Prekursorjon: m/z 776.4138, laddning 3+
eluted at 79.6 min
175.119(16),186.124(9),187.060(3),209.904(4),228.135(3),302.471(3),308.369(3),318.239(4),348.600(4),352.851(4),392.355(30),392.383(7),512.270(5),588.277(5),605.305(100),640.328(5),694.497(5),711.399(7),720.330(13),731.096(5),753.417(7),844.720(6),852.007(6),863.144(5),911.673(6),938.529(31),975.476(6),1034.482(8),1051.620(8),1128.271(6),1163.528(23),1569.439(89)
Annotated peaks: 175.119 -> y1; 605.305 -> y5; 720.330 -> y6; 1034.482 -> y9; 1163.528 -> y10; 186.124 -> b1; 711.399 -> b6; 938.529 -> b8; 1051.620 -> b9; 588.277 -> y5-NH3; 228.135 -> internal VQ; 512.270 -> internal PSEVV; 640.328 -> internal PSEVVQ
Sequence: (+57.02)-KLPSEVVQLLESNIDPFADR [35%]
Precursor neutral mass: 2326.220 Da

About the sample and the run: Derived from Schistosoma mansoni. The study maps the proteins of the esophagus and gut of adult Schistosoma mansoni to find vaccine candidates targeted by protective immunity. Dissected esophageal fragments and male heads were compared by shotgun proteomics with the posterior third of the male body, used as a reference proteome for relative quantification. The digesting enzyme was trypsin.